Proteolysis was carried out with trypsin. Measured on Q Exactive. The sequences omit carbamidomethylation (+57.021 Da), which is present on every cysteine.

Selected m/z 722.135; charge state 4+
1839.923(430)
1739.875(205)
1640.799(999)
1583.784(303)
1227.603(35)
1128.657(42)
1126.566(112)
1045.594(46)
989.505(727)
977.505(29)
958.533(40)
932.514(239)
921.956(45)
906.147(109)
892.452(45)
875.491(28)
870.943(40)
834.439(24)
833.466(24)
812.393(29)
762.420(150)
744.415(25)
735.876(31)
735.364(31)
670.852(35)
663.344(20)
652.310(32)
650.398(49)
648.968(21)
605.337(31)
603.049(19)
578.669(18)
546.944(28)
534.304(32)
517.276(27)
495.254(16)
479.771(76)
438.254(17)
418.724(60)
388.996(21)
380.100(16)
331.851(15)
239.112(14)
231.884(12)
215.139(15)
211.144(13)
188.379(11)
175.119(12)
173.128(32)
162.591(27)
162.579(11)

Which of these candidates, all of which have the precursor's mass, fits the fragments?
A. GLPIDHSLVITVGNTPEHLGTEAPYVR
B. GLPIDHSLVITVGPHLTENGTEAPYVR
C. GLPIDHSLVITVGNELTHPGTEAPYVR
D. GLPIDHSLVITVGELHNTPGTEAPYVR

Best fit: C
How many b and y ions does each candidate match? 12 for A, 11 for B, 16 for C and 13 for D.

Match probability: 99%
Peak assignments: 175.12: y1, 211.14: int LP, 215.14: int IT, 239.11: int TH, 495.25: y9++, 517.28: y4-NH3, 534.30: y4, 605.34: y5, 663.34: int PIDHSL, 670.85: y12++, 735.36: y13++, 812.39: y15-NH3++, 892.45: y8, 932.51: b9, 977.51: y18++, 989.51: y9, 1045.59: b10, 1126.57: y10, 1128.66: b11-H2O, 1227.60: y11, 1583.78: y14, 1640.80: y15, 1739.88: y16